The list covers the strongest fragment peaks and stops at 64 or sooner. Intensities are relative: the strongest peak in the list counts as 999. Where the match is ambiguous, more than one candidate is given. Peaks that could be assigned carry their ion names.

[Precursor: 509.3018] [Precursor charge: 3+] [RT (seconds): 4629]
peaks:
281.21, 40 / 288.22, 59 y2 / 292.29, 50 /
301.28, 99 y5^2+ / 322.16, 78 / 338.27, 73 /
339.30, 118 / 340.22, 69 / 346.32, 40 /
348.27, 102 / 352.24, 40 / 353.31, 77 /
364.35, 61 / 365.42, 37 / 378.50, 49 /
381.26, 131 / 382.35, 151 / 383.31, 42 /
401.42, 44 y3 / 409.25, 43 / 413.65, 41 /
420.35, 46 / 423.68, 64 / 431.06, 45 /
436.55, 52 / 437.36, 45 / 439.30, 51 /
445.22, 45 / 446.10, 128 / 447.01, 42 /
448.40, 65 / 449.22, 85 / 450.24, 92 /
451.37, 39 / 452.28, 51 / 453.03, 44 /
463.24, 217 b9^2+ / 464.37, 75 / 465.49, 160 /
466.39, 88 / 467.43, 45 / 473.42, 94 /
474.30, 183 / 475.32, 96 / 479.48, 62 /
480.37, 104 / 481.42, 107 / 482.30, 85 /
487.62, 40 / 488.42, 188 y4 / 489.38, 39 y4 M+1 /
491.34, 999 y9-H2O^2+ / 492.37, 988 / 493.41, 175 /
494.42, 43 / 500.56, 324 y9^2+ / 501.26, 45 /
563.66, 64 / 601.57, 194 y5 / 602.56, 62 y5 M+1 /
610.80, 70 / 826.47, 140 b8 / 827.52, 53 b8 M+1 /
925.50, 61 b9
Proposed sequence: IALDNIDAVISLIR
Confidence: very strong, 98%
Modifications: none | Formula: C68H120N18O21 | Monoisotopic mass: 1524.8875 Da | Explained intensity: 35% | Bond coverage: 6 of 13 | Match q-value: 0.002 | Neutral mass: 1524.884 Da | Order not fixed by the main ion series: I1-N5, I6-A8, I13-R14

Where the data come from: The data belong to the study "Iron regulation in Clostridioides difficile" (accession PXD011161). Taxonomy: Clostridioides difficile 050-P50-2011. Sample conditions: material: cells (cytoplasmic proteome); genotype: wild type; treatment: high iron; dose: 15 µM iron; time: exponential growth phase; medium: Clostridium difficile minimal medium (CDMM). The proteins underwent trypsin digestion. Which instrument and fragmentation? LTQ Orbitrap Elite and CID. Expect fragment mass errors of up to 0.5 m/z.